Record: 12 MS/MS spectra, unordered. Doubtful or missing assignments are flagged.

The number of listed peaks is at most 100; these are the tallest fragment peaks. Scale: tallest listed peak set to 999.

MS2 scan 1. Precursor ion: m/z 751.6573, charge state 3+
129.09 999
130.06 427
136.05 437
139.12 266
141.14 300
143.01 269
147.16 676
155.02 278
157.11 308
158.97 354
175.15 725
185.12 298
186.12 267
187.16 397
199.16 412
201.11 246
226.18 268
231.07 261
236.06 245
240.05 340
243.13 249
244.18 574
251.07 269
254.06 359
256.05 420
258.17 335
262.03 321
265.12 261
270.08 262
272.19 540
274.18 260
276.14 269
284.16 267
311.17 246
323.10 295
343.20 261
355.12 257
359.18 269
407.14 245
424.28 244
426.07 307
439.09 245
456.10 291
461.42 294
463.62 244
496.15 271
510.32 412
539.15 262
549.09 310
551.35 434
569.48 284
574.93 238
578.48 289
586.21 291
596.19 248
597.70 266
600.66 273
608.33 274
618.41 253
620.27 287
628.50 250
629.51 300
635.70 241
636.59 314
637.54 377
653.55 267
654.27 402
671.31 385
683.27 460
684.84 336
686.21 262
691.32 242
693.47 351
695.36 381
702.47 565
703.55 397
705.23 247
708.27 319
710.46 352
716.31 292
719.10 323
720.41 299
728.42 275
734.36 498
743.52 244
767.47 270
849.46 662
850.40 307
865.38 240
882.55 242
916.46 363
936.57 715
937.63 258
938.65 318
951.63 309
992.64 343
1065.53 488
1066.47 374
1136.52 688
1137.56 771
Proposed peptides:
  SPSANENS[Phospho]LHAESPGFSQASR	highly likely
Intensity explained: 27%
Cleavages seen: 12 of 20
Residues the ladder does not order: S1-P2, N5-L9, P14-G15, F16-S17, Q18-A19
Labelled peaks: y1 (175.15), y2 (262.03), y4 (461.42), y6 (695.36), y8 (849.46), y9 (936.57), y10 (1065.53), y11 (1136.52), y12^2 (637.54), b2 (185.12), b3 (272.19), b4 (343.20), y14-H3PO4^2 (728.42), b10-H3PO4^2 (510.32), b14-H3PO4^2 (702.47), a3 (244.18), a2 or y1-H2O (157.11), precursor-H3PO4^3 (719.10), y8 isotope (850.40), y9 isotope (937.63), y10 isotope (1066.47)

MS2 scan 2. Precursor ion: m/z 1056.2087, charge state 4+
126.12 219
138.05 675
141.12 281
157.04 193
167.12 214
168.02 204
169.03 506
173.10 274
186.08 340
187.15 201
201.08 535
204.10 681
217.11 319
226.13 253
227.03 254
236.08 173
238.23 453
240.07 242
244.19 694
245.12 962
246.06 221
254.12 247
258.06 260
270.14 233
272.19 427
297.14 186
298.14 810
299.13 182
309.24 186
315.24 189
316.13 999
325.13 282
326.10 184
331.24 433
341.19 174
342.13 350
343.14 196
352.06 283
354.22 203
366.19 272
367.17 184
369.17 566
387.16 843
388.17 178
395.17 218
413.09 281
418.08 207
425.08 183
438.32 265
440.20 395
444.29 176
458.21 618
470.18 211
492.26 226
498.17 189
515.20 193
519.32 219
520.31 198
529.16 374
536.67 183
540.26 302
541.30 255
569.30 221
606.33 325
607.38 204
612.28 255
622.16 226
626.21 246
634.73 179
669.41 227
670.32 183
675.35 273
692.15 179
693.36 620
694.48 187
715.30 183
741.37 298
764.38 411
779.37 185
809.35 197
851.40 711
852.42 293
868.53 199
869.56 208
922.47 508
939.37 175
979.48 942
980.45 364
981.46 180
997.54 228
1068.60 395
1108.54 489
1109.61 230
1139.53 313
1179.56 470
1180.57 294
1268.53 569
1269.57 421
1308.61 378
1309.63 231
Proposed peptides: unassigned

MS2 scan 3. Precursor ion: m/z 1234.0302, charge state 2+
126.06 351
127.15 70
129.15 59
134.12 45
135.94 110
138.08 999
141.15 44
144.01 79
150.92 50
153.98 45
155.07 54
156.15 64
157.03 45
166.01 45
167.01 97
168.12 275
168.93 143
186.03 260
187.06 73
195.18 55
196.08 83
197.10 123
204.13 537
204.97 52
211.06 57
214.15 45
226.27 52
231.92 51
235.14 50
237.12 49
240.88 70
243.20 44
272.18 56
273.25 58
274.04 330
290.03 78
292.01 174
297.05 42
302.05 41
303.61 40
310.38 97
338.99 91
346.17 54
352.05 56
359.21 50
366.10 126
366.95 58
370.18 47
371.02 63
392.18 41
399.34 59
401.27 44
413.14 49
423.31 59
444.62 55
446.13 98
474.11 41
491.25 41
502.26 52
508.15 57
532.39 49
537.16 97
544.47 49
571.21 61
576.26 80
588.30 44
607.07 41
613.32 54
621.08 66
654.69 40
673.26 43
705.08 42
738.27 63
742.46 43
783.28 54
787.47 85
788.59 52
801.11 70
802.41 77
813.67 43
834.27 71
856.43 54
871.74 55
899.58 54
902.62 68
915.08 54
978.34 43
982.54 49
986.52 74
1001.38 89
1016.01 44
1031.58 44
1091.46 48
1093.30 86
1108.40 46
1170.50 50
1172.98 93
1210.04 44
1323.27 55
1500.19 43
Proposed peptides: no confident match

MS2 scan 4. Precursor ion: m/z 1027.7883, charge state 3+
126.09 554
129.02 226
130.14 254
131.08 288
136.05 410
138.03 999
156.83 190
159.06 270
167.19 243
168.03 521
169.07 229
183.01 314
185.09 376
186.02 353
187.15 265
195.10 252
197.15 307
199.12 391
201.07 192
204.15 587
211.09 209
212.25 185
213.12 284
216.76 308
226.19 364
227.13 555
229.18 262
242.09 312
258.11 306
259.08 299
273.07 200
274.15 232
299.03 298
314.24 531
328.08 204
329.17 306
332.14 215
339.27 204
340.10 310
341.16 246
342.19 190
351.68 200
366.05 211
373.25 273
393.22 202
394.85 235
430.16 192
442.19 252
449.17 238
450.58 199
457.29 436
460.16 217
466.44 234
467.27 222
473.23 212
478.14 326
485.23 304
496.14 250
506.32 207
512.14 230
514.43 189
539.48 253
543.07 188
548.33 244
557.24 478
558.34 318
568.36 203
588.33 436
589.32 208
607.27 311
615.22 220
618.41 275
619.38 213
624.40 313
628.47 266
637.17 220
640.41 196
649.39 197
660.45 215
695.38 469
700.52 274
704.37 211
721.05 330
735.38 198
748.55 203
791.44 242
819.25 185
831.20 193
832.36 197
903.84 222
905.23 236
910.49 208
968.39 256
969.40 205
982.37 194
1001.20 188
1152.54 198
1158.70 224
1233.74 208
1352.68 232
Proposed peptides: not identified

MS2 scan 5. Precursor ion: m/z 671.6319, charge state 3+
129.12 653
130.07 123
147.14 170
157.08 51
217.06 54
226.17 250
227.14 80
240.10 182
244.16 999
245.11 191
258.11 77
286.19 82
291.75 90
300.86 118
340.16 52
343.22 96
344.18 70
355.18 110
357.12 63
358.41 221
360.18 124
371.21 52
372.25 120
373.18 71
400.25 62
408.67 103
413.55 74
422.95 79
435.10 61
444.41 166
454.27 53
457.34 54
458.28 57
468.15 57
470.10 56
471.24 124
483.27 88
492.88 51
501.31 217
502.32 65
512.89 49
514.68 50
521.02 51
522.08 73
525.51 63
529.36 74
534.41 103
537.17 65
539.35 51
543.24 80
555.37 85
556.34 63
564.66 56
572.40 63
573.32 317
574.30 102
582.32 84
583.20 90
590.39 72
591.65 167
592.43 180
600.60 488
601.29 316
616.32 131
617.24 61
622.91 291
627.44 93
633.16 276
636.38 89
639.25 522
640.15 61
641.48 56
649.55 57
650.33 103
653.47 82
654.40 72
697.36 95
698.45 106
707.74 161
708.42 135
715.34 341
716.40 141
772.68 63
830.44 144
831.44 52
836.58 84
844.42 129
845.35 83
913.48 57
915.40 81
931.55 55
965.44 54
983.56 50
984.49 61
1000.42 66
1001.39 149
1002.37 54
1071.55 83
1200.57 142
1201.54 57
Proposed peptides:
  REGKEDEAST[Phospho]DVDEKPK	about even
  REGKEDEAS[Phospho]TDVDEKPK	less likely
The site of the modification is ambiguous.
Labelled peaks under the best match: y1 (147.14), y2 (244.16), y3 (372.25), y4 (501.31), y5 (616.32), y7 (830.44), b2 (286.19), b3 (343.22), b4 (471.24), b5^2 (300.86), b7 (844.42), b8 (915.40), b8^2 (458.28), b10^2 (592.43), y2-H2O (226.17), y4-H2O (483.27), y8-H3PO4 (913.48), y8-H3PO4^2 (457.34), y9-H3PO4 (1000.42), y10-H3PO4 (1071.55), b4-NH3 (454.27), b5-H2O (582.32), b9-H2O (984.49), b10-H3PO4^2 (543.24), b15-H3PO4^2 (836.58), a2 (258.11), a1 or y1-H2O (129.12), b6^2 or y6^2 (358.41), b10-H2O^2 or b5-NH3 (583.20), b11-H3PO4^2 or y11-H3PO4^2 (600.60), b6-H2O or y6-H2O (697.36), b13-H3PO4^2 or y12^2 (707.74), b6 or y6 (715.34), y11-H3PO4 or b11-H3PO4 (1200.57), precursor-H3PO4^3 (639.25), y4 isotope (502.32), y5 isotope (617.24), y7 isotope (831.44), b7 isotope (845.35)

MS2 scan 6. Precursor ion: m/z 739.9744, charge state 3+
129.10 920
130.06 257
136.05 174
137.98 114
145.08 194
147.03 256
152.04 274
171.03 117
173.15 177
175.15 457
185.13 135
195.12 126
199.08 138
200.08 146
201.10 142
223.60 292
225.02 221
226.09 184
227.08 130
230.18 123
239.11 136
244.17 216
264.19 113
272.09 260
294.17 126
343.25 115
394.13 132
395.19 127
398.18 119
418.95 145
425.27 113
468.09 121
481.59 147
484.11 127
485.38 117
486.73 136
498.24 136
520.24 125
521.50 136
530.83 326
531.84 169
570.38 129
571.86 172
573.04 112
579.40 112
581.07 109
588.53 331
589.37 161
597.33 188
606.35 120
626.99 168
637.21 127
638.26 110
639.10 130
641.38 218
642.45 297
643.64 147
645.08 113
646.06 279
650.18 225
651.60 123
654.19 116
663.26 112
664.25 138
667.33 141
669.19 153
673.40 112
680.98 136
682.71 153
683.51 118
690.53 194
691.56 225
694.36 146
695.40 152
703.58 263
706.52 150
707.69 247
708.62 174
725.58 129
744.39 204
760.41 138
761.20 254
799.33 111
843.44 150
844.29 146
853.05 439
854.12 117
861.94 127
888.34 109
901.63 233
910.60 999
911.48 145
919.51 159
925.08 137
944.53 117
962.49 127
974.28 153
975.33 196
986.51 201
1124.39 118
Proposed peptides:
  TAKDS[Phospho]DDDDDVTVTVDRDR	highly likely
  T[Phospho]AKDSDDDDDVTVTVDRDR	less likely
The site of the modification is ambiguous.
Intensity explained: 22%
Cleavages seen: 5 of 18
Residues the ladder does not order: T1-A2, K3-D7, D10-D18
Labelled peaks under the best match: y1 (175.15), y10^2 (588.53), y11^2 (646.06), y12^2 (703.58), b2 (173.15), y15-H3PO4^2 (853.05), y16-H3PO4^2 (910.60), a2 (145.08), y9^2 or b10-H3PO4^2 (530.83), y6 or y13^2 (761.20), precursor-H3PO4^3 (707.69)

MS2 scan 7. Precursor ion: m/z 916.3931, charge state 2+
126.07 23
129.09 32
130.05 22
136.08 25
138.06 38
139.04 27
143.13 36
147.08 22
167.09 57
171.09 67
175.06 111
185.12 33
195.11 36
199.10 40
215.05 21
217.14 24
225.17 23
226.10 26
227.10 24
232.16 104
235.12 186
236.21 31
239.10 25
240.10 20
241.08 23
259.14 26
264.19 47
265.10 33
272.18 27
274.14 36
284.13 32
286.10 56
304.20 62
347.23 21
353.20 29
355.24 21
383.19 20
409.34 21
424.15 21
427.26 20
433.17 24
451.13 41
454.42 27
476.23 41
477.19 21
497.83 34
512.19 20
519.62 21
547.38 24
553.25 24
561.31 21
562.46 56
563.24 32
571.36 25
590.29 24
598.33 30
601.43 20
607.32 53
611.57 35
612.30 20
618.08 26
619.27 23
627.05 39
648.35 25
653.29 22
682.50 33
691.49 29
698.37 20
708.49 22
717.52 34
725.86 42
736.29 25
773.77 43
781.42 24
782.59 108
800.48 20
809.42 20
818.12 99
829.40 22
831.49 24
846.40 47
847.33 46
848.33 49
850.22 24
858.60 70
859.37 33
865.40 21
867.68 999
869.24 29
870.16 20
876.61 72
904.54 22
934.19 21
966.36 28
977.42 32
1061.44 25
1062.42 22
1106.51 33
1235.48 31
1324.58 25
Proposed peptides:
  VALS[Phospho]EEEEEERFER	almost certain
Intensity explained: 41%
Cleavages seen: 7 of 13
Residues the ladder does not order: V1-A2, S4-E8, R11-F12
Labelled peaks: y1 (175.06), y2 (304.20), y4 (607.32), y5 (736.29), y6 (865.40), b2 (171.09), b3 (284.13), y2-H2O (286.10), y4-NH3 (590.29), y6-NH3 (848.33), y7-NH3 (977.42), y9-NH3 (1235.48), y12-H3PO4^2 (782.59), y13-H3PO4^2 (818.12), b4-H3PO4 (353.20), a2 (143.13), precursor-H3PO4^2 (867.68)

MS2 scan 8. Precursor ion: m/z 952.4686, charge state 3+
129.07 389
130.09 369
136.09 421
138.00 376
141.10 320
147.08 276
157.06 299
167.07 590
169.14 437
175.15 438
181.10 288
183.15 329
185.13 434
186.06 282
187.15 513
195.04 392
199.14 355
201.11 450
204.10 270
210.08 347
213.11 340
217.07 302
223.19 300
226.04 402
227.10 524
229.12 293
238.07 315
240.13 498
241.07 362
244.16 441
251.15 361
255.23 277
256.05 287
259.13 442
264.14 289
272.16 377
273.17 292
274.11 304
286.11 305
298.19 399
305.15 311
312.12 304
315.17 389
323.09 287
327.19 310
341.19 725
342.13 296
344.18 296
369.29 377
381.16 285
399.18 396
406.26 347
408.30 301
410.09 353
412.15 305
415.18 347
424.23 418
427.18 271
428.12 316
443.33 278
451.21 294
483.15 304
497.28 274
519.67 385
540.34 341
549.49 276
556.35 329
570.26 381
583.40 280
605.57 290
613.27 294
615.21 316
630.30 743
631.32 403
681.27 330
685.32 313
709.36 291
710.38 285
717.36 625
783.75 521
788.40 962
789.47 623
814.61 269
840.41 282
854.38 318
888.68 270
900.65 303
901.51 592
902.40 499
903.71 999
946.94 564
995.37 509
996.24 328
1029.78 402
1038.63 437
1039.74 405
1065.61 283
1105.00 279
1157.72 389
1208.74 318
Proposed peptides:
  ESGLGGGAASPPAAS[Phospho]PFLGLHIASPPNFR	more likely than not
  ESGLGGGAAS[Phospho]PPAASPFLGLHIASPPNFR	less likely
The site of the modification is ambiguous.
Labelled peaks under the best match: y1 (175.15), y5 (630.30), y6 (717.36), y7 (788.40), y8 (901.51), y8^2 (451.21), y9 (1038.63), y11 (1208.74), y14^2 (783.75), b2 (217.07), b3 (274.11), y1-H2O (157.06), y5-NH3 (613.27), b3-H2O (256.05), y5 isotope (631.32), y7 isotope (789.47)

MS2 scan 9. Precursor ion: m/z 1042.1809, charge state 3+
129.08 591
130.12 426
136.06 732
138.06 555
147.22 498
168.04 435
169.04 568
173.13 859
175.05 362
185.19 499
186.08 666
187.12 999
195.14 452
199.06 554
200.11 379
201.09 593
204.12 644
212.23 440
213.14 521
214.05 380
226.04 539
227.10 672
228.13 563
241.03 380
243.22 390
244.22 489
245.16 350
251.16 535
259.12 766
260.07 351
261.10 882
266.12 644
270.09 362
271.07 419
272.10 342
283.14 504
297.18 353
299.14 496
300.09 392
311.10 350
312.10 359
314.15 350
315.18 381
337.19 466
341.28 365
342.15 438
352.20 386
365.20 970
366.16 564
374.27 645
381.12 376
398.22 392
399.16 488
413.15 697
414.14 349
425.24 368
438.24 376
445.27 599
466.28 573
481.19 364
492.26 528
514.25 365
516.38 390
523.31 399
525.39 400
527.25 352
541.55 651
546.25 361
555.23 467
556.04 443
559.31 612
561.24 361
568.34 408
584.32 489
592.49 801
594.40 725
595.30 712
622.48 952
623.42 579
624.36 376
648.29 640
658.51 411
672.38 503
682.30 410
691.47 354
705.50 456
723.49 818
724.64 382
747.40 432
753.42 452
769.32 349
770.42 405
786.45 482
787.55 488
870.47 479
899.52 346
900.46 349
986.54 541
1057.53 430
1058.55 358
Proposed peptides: not identified

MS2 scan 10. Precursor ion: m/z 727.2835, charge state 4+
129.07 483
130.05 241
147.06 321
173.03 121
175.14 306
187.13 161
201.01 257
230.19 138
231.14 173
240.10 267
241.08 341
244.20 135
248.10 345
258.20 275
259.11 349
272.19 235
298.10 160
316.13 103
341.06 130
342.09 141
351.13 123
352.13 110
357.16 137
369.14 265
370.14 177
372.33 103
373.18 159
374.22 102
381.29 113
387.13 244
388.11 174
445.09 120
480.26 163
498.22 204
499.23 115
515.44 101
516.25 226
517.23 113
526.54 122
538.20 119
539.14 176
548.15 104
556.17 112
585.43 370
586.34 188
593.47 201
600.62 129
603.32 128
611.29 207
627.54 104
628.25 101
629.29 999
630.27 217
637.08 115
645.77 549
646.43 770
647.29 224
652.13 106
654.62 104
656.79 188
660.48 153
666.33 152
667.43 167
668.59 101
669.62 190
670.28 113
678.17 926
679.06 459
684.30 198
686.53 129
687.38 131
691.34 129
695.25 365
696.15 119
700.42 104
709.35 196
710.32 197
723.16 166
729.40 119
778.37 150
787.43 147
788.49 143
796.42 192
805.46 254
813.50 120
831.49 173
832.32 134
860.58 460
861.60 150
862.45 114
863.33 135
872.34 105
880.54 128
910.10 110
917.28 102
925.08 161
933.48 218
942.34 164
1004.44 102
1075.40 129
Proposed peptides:
  EKEEGEEEEGAEEEEAAKDES[Phospho]EDTK	highly likely
  EKEEGEEEEGAEEEEAAKDESEDT[Phospho]K	less likely
The site of the modification is ambiguous.
Intensity explained: 22%
Cleavages seen: 5 of 24
Residues the ladder does not order: E1-K2, G5-D23
Labelled peaks under the best match: y1 (147.06), y2 (248.10), b2 (258.20), b3 (387.13), b4^2 (259.11), y1-H2O (129.07), y2-NH3 (231.14), y9-H3PO4 (1004.44), y10-H3PO4 (1075.40), y16-H3PO4^2 (860.58), b2-H2O (240.10), b2-NH3 (241.08), b3-H2O (369.14), b4-H2O (498.22), b5-NH3 (556.17), b8-H2O (942.34), b4 or y8^2 (516.25)

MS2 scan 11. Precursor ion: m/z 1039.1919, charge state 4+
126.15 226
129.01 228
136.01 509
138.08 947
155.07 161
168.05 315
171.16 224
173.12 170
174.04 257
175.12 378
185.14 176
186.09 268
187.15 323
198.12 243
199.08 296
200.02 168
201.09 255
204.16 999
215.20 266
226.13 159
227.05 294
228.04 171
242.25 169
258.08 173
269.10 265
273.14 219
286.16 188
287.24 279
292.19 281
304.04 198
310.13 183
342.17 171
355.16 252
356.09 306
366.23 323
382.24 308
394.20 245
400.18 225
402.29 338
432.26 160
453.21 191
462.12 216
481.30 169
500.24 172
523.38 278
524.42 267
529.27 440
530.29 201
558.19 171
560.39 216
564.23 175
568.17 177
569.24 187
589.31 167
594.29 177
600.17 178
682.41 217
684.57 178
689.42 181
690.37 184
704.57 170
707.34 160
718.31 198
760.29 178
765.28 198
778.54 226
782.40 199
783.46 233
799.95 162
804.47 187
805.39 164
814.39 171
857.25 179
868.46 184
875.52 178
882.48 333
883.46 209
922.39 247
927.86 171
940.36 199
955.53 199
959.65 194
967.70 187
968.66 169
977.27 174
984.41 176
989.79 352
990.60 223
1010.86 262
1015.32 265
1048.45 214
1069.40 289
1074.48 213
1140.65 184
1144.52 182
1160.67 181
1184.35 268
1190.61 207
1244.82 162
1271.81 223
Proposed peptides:
  VSDT[Phospho]GS[Phospho]AGLM[Oxidation]LVEFFAPWC[Carbamidomethyl]GHC[Carbamidomethyl]KRLAPEYEAAAT[Phospho]R	about even
  VS[Phospho]DTGS[Phospho]AGLM[Oxidation]LVEFFAPWC[Carbamidomethyl]GHC[Carbamidomethyl]KRLAPEYEAAAT[Phospho]R	less likely
  VSDT[Phospho]GSAGLM[Oxidation]LVEFFAPWC[Carbamidomethyl]GHC[Carbamidomethyl]KRLAPEY[Phospho]EAAAT[Phospho]R	less likely
  VSDTGS[Phospho]AGLM[Oxidation]LVEFFAPWC[Carbamidomethyl]GHC[Carbamidomethyl]KRLAPEY[Phospho]EAAAT[Phospho]R	less likely
The site of the modification is ambiguous.
Labelled peaks under the best match: y1 (175.12), y2 (356.09), y5 (569.24), b2 (187.15), y2-H3PO4 (258.08), y4-H3PO4 (400.18), y7-H3PO4^2 (382.24), b7-H2O (760.29), imm Y (136.01)

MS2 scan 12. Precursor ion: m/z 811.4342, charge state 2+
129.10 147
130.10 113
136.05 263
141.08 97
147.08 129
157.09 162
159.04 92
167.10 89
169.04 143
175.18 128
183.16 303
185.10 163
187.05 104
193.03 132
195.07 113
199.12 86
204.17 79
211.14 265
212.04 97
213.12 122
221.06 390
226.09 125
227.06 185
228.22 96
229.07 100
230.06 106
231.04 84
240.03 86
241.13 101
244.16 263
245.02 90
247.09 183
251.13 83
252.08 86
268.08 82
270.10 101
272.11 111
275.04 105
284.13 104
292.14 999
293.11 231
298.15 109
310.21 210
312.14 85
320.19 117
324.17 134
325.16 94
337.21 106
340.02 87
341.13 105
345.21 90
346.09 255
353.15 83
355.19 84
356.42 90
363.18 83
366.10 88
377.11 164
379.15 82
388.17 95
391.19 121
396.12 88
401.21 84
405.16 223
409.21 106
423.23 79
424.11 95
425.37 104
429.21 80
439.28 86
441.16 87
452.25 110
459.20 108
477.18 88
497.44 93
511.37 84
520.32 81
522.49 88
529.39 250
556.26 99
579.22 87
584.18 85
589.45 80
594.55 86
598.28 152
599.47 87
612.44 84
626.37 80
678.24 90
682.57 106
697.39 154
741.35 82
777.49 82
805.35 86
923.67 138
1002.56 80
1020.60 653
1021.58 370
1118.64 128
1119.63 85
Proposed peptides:
  GYALVPIIVS[Phospho]PSTPK	almost certain
Intensity explained: 33%
Cleavages seen: 9 of 14
Residues the ladder does not order: G1-Y2, I7-S10, P11-S12
Labelled peaks: y1 (147.08), y2 (244.16), y3 (345.21), y5 (529.39), y9 (1021.58), y10 (1118.64), b2 (221.06), b3 (292.14), b4 (405.16), y1-H2O (129.10), y6-H3PO4 (598.28), y6-H2O (678.24), y7-H3PO4 (697.39), y10-H3PO4 (1020.60), b2-NH3 (204.17), a2 (193.03), imm Y (136.05)

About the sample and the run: Material from Mus musculus was analysed. The measurements were made on Orbitrap Fusion Lumos. MS2 resolution: low (0.5 m/z tolerance).